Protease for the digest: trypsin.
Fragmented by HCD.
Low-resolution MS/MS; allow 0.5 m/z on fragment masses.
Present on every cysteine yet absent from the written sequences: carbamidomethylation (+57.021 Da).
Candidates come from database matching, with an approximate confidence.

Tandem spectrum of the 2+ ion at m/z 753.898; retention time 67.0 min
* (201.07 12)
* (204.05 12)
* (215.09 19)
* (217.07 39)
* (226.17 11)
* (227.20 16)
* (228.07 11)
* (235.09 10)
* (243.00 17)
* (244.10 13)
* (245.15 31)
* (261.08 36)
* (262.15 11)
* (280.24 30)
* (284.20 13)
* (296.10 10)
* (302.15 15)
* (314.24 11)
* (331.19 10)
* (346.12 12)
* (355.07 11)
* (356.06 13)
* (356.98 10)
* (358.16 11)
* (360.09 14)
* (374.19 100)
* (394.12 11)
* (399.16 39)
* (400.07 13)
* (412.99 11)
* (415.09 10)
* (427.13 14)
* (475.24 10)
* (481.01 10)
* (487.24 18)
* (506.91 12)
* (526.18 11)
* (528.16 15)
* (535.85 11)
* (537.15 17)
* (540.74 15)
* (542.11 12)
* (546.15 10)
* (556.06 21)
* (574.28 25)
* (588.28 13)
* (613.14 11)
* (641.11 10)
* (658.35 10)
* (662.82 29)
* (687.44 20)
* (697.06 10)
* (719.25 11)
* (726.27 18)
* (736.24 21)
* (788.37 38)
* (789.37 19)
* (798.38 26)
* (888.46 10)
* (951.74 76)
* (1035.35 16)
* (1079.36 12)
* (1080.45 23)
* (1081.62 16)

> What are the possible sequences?
1. (-17.03)-QAPFEYTLSLIGGK (prob. 99%)

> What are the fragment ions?
204.05 is y2, 243.00 is y3-H2O, 261.08 is y3, 280.24 is b3, 374.19 is y4, 399.16 is a4, 427.13 is b4, 487.24 is y5, 528.16 is a5, 540.74 is y10^2, 556.06 is b5, 574.28 is y6, 662.82 is y12^2, 687.44 is y7, 719.25 is b6, 788.37 is y8, 789.37 is y8 iso1, 951.74 is y9, 1080.45 is y10, 1081.62 is y10 iso1

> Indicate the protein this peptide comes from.
Uncharacterized HTH-type transcriptional regulator YdzF (ydzF, O31494), residues 9 to 22.